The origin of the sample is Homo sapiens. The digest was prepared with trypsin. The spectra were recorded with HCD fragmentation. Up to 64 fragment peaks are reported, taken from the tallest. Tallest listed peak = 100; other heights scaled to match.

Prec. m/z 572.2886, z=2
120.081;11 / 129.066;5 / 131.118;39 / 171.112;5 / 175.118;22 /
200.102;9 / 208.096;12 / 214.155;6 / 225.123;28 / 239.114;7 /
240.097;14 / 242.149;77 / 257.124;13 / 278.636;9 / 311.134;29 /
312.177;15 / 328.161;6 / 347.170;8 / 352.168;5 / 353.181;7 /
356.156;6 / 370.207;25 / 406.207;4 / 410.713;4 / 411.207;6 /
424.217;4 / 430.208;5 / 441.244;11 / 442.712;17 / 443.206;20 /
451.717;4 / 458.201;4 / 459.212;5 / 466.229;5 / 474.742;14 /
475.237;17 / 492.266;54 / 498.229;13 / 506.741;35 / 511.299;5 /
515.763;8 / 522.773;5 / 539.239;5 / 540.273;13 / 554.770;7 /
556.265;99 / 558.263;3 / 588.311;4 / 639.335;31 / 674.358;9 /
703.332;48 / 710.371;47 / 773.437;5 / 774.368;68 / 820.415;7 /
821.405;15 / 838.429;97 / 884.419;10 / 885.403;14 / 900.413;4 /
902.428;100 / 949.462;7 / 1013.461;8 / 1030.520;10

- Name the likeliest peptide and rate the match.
  IQQAFPM[+15.9949]HR (confident)

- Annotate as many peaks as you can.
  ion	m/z
imm F	120.08
y1	175.12
QA internal	200.10
a2	214.16
b2-NH3	225.12
b2	242.15
QQ internal	257.12
y4++	278.64
y2	312.18
QQA internal	328.16
QAF internal	347.17
y5++	352.17
b3-NH3	353.18
b3	370.21
b4-NH3	424.22
b4	441.24
y7-NH3++	443.21
y7++	451.72
y3	459.21
y4-CH4SO	492.27
y4-NH3	539.24
y4	556.27
b5	588.31
y5-CH4SO	639.34
y5	703.33
y6-CH4SO	710.37
y6	774.37
y7-CH4SO	838.43
y7-NH3	885.40
y7	902.43
y8-NH3	1013.46

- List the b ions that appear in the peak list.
  b2, b3, b4 and b5.

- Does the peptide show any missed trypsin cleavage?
  No missed sites.

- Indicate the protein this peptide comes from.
  tRNA (adenine(37)-N6)-methyltransferase (TRMO, Q9BU70), residues 240 to 248.

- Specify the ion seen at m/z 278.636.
  The peak at m/z 278.636 belongs to y4++, i.e. the last 4 residues (PMHR), charge 2+.